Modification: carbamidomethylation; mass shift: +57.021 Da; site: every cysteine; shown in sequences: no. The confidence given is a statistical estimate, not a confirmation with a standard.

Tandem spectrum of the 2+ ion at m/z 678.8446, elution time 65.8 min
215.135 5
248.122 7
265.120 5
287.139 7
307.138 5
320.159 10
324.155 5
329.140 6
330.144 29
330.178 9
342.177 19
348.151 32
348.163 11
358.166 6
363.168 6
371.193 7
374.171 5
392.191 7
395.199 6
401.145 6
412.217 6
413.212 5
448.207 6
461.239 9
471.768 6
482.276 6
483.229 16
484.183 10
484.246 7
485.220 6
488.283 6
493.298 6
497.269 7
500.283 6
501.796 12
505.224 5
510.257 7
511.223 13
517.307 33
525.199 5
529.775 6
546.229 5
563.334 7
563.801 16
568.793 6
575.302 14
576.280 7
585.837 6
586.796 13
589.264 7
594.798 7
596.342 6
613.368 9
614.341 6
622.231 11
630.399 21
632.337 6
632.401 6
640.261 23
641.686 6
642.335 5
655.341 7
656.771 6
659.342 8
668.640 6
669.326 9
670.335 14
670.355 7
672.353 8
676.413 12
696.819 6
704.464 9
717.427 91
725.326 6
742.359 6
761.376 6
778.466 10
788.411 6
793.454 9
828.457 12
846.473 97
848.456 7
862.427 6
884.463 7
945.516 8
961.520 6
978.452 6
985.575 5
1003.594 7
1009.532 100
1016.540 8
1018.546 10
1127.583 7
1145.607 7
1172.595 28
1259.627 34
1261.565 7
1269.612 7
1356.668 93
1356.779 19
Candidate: PSYYESLTQIR
P(correct): 99%
Modifications: none
Monoisotopic mass: 1355.6721 Da
Precursor error: +1.9 ppm
From protein: Cytochrome B pre-mRNA-processing protein 6 (cbp6, O43089)
Protein positions: 77-87
Peak annotations: 320.16 is a3; 330.14 is b3-H2O; 348.15 is b3; 500.28 is y4-NH3; 511.22 is b4; 517.31 is y4; 586.80 is y9²⁺; 613.37 is y5-NH3; 630.40 is y5; 640.26 is b5; 670.34 is precursor-NH3²⁺; 717.43 is y6; 828.46 is y7-H2O; 846.47 is y7; 1009.53 is y8; 1172.60 is y9; 1259.63 is y10

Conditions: Organism of origin: Schizosaccharomyces pombe 927. Sample details: material: mitochondria; extract: anti-cMyc immunoprecipitate. Cleavage enzyme: trypsin. Spectra were acquired on timsTOF Pro.